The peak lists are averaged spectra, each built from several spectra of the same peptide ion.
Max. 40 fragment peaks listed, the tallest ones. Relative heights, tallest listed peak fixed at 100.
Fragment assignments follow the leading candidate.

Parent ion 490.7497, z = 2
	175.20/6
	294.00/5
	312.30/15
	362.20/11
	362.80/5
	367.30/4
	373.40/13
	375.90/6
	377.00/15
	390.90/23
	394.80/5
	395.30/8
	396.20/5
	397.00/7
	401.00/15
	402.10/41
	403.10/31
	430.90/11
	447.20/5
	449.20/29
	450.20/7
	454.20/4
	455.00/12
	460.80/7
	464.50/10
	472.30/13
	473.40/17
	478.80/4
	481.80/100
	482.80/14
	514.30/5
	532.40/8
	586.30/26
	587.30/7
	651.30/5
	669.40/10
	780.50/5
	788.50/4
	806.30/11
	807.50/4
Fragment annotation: 481.80 [prec-H2O(2+)]; 449.20 [y3]; 586.30 [y4]; 390.90 [y6(2+)]; 312.30 [y2]; 362.20 [y5(2+)]; 806.30 [b7]; 669.40 [b6]; 395.30 [b4]; 532.40 [b5]; 587.30 [y4 M+1]; 450.20 [y3 M+1]; 175.20 [y1]; 780.50 [y6]; 514.30 [b5-H2O]; 651.30 [b6-H2O]; 367.30 [a4]; 788.50 [b7-H2O]
Proposed peptide: SLGHHHHR
Confidence: high
Theoretical neutral mass: 979.4849 Da
Cleavages seen: 6 of 7
Protein match: Cadherin-1 (Cdh1, Q9R0T4)
Residues: 122-129
Taxon: Rattus norvegicus

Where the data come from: The sample was prepared from Rattus norvegicus. How were the ions fragmented? By CID. Fragment tolerance: 0.5 m/z.